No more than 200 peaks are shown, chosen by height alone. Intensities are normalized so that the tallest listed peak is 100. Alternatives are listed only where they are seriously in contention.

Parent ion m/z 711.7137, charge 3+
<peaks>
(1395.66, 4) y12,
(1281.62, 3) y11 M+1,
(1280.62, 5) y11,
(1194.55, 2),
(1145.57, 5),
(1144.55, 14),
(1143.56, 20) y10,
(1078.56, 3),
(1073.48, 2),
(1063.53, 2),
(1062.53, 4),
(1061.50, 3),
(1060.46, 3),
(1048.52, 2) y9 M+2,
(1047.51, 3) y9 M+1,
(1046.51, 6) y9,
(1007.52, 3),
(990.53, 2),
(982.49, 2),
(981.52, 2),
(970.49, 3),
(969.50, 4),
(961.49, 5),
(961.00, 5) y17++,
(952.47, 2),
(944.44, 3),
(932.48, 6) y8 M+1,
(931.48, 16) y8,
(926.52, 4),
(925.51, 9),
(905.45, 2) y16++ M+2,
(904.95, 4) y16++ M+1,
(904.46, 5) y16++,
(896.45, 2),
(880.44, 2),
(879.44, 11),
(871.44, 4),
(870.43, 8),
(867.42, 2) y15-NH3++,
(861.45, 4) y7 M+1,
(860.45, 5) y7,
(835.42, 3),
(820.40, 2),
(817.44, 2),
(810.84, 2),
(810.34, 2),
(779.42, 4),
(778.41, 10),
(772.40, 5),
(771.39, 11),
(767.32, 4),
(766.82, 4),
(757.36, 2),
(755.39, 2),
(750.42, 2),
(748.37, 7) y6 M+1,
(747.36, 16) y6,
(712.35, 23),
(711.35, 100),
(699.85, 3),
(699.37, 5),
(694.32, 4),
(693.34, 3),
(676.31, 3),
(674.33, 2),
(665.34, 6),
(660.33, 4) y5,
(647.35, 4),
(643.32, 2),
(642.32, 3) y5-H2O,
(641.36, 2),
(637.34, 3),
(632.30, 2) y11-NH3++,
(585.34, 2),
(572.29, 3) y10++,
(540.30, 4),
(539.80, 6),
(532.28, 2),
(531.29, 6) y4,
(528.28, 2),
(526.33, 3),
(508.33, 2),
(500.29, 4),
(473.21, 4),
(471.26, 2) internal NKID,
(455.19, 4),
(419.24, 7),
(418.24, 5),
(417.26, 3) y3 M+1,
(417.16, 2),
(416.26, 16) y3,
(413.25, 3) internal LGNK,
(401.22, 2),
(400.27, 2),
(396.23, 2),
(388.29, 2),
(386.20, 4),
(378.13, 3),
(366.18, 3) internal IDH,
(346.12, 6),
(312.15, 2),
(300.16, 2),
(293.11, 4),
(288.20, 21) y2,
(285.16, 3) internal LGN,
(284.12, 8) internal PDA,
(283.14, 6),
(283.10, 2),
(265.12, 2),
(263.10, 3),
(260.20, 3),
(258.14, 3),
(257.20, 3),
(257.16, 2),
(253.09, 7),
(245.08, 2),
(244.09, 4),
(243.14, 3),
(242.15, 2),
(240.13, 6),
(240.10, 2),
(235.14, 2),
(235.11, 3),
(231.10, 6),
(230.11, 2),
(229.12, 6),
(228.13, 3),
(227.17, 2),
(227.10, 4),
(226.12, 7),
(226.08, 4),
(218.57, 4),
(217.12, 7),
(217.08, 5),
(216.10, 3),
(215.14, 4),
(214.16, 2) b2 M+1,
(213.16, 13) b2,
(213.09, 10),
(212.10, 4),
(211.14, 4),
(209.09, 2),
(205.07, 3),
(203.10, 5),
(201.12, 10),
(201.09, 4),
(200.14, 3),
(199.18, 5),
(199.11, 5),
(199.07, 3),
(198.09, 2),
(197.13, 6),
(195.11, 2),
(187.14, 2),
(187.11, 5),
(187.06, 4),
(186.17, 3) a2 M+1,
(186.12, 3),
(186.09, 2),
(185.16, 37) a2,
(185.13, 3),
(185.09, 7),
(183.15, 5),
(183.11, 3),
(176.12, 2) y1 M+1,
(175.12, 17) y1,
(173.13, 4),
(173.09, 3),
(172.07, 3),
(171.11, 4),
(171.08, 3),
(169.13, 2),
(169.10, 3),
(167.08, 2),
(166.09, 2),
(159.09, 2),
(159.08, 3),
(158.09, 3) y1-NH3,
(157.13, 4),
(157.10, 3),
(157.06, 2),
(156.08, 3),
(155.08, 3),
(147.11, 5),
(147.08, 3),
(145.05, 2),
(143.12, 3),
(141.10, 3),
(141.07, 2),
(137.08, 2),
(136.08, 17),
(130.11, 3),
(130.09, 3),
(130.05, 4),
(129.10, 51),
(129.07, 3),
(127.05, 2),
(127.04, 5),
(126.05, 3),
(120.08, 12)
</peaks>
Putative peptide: VILGNKIDHPDAISEDQLR [99%]
Modified residues: none; Molecular formula: C92H153N27O31; Calculated mass: 2132.1226 Da; Precursor error: -1.6 ppm; Backbone bonds with an ion: 14 of 18; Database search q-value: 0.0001; Peptide ends: one end was not made by the enzyme; Order not shown by the fragments: V1-I2, G4-I7

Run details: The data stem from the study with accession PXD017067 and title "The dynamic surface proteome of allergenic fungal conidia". Conditions of this sample: organism: Alternaria alternata; material: resting conidia. Cleavage enzyme: trypsin. Instrument used: Q Exactive.